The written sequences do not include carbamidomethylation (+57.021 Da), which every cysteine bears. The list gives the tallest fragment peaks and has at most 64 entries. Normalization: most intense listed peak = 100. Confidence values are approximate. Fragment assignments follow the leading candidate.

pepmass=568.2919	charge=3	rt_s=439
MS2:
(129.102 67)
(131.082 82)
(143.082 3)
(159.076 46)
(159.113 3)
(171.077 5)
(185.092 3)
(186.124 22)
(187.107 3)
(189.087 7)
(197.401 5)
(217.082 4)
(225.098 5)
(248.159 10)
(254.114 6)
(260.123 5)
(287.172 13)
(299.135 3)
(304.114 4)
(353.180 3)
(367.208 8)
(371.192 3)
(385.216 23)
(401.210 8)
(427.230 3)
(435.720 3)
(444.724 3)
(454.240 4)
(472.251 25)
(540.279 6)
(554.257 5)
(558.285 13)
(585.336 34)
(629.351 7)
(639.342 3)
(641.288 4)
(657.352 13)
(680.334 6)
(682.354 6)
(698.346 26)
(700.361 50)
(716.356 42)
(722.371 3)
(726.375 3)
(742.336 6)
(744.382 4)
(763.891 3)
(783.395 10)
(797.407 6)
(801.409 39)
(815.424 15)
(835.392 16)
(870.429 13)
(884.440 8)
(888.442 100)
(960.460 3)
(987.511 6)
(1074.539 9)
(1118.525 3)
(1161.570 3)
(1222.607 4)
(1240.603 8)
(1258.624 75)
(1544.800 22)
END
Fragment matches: y(2) = 248.159, y(3) = 385.216, y(4) = 472.251, y(5) = 585.336, y(6) = 700.361, y(7) = 801.409, y(7)++ = 401.210, y(8) = 888.442, y(8)++ = 444.724, y(9) = 987.511, y(10) = 1074.539, y(11) = 1161.570, y(12) = 1258.624, y(14)++ = 722.371, y(15) = 1544.800, b(2) = 159.076, b(3) = 260.123, b(8) = 716.356, b(9) = 815.424, b(12) = 1118.525, y(1)-H2O = 129.102, y(3)-H2O = 367.208, y(4)-H2O = 454.240, y(6)-H2O = 682.354, y(7)-H2O = 783.395, y(8)-H2O = 870.429, y(8)-H2O++ = 435.720, y(12)-H2O = 1240.603, y(15)-H2O++ = 763.891, b(4)-H2O = 299.135, b(5)-H2O = 427.230, b(8)-H2O = 698.346, b(9)-H2O = 797.407, b(10)-H2O = 884.440, a(2) = 131.082, int. SV-CO = 159.113, int. ST-H2O = 171.077, int. PS = 185.092, int. GK = 186.124, int. SV = 187.107, int. ST = 189.087, int. TD = 217.082, int. SH = 225.098, int. TGK = 287.172, int. STD = 304.114, int. PSSV = 371.192
Hits: {"SATGKPSSVSTDLSHTK": 0.99}
Mods: none
Precursor error: +0.3 ppm
Intensity explained: 88%
Backbone bonds with an ion: 13 of 16
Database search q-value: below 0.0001
Organism: Sordaria macrospora
Order not shown by the fragments: S1-A2, G4-K5, T16-K17

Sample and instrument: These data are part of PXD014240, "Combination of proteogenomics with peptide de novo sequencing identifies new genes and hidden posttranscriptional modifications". The sample was obtained from Sordaria macrospora. Sample conditions: strain: R19027 (wild type); genotype: wild type; genome: PRJNA391581; material: mycelium; time: 7 days; medium: BMM liquid medium; method: trypsin digestion, pH 8. Digestion was done with trypsin.